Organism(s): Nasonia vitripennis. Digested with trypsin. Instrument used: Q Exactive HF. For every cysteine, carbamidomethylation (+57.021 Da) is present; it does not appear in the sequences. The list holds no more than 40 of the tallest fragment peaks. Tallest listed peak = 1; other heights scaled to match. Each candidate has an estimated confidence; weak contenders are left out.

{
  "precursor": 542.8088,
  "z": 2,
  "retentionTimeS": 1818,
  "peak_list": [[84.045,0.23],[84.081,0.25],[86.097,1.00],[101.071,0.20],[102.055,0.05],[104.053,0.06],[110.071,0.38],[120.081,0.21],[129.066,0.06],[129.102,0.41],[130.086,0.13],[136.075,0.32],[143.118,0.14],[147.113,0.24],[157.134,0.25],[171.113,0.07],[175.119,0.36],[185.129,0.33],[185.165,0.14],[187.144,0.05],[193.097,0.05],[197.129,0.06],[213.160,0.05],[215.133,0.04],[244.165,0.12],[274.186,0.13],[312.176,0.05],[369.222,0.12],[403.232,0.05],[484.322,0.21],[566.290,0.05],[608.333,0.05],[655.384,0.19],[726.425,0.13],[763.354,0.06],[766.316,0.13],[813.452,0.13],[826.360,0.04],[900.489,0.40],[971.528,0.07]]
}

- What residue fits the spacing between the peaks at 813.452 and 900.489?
  They sit 87.037 apart, and that matches serine (S) (residue mass 87.032).

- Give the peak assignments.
  - 86.10: immonium L/I
- 101.07: internal AG-28
- 129.07: internal AG
- 157.13: a2
- 175.12: y1
- 185.13: b2
- 185.17: internal VL-28
- 197.13: internal PV
- 213.16: internal VL
- 244.17: a3
- 484.32: y4
- 655.38: y6
- 726.43: y7
- 813.45: y8
- 900.49: y9
- 971.53: y10

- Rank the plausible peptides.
  IASSAGNPVLR
Estimated confidence: 0.99
Runners-up: none in contention